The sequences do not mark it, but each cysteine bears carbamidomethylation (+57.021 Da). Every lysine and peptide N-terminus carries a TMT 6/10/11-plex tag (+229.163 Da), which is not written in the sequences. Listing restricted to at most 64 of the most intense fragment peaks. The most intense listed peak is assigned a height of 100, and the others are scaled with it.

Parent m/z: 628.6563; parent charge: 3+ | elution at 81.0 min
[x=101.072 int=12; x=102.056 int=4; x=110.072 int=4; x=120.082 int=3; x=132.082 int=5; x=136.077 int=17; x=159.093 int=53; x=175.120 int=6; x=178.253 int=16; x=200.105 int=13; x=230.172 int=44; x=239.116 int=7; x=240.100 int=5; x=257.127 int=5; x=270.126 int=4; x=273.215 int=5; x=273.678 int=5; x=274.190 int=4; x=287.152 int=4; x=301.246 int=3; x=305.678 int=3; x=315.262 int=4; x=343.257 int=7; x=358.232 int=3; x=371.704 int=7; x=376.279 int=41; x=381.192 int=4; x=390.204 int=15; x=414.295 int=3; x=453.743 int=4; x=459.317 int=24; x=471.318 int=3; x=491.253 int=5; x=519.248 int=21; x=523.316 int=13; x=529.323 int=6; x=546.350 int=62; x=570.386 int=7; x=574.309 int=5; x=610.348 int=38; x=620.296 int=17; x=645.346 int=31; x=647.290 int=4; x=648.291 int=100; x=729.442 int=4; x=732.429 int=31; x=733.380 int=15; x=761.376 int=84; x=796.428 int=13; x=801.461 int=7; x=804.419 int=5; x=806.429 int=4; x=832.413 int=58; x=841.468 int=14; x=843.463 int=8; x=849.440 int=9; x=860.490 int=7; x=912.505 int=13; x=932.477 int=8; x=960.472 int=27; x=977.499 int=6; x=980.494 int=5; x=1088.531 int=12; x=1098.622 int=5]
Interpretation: CEELAQQWSM[+15.9949]K
Match confidence: secure
Chemical formula: C75[13C]8H132N18[15N]2O25S2
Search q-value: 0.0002
Protein: Type I-B CRISPR-associated protein Cas8b/Csh1 (Dhaf_3939, B8FSG5)
Taxon: Desulfitobacterium hafniense
Order not fixed by the main ion series: none
Peaks accounted for:
101.072 immonium Q
102.056 immonium E
159.093 immonium W
200.105 int AQ
230.172 cleaved tag
257.127 int QQ
273.678 y3-CH4SO++
305.678 y3++
376.279 y1
390.204 b1
453.743 y5-H2O++
459.317 y2-CH4SO
491.253 a2
519.248 b2
523.316 y2
546.350 y3-CH4SO
610.348 y3
620.296 a3
648.291 b3
732.429 y4-CH4SO
733.380 a4
761.376 b4
796.428 y4
804.419 a5
832.413 b5
860.490 y5-CH4SO
932.477 a6
960.472 b6
1088.531 b7

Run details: organism=Desulfitobacterium hafniense DCB-2. Proteolytic enzyme: trypsin. The mass spectrometer used was Orbitrap Fusion Lumos, with HCD as the fragmentation method.